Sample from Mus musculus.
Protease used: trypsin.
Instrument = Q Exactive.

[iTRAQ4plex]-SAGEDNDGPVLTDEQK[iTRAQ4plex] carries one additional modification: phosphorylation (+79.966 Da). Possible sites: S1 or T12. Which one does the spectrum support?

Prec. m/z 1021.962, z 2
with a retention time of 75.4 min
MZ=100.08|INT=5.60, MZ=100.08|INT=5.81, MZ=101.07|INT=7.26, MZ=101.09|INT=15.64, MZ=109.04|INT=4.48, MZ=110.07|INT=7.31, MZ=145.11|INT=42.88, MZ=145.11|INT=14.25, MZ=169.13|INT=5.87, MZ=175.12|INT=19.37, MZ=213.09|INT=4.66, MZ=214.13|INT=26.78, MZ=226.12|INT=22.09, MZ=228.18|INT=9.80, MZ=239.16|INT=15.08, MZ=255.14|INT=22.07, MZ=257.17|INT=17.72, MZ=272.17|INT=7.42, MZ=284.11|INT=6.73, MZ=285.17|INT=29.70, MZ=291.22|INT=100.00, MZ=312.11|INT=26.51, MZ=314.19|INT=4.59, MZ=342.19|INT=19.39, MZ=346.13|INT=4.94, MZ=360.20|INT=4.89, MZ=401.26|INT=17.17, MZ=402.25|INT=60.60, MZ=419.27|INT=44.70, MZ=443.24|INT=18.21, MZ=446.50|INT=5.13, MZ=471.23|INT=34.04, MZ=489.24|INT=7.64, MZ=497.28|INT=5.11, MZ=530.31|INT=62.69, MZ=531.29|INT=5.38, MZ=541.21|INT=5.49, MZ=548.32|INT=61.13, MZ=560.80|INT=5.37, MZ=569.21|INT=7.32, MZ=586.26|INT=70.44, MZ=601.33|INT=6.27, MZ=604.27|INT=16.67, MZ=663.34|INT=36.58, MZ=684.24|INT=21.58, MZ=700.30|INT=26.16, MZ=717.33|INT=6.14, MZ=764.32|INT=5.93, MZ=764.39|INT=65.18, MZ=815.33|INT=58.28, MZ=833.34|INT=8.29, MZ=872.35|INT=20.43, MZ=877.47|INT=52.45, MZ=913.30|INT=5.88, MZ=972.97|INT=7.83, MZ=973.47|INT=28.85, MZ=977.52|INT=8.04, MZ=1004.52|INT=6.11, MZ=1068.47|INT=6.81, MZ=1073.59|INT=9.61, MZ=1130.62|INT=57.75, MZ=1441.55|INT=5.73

y5 at 764.39, y6 at 877.47 and y9 at 1130.62: consistent with S1, not with T12. With the modification at S1, the peptide reads [iTRAQ4plex]-S[Phospho]AGEDNDGPVLTDEQK[iTRAQ4plex].

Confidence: 99%
Annotated peaks:
m/z 291.22: y1
m/z 419.27: y2
m/z 548.32: y3
m/z 663.34: y4
m/z 764.39: y5
m/z 877.47: y6
m/z 1073.59: y8
m/z 1130.62: y9
m/z 312.11: b1
m/z 569.21: b4
m/z 684.24: b5
m/z 913.30: b7
m/z 401.26: y2-H2O
m/z 402.25: y2-NH3
m/z 530.31: y3-H2O
m/z 531.29: y3-NH3
m/z 285.17: b2-H3PO4
m/z 342.19: b3-H3PO4
m/z 471.23: b4-H3PO4
m/z 586.26: b5-H3PO4
m/z 700.30: b6-H3PO4
m/z 815.33: b7-H3PO4
m/z 872.35: b8-H3PO4
m/z 1068.47: b10-H3PO4
m/z 284.11: a1
m/z 541.21: a4
m/z 972.97: precursor-H3PO4 2+
m/z 346.13: internal TDE
m/z 101.07: Imm-Q
m/z 145.11: tag ion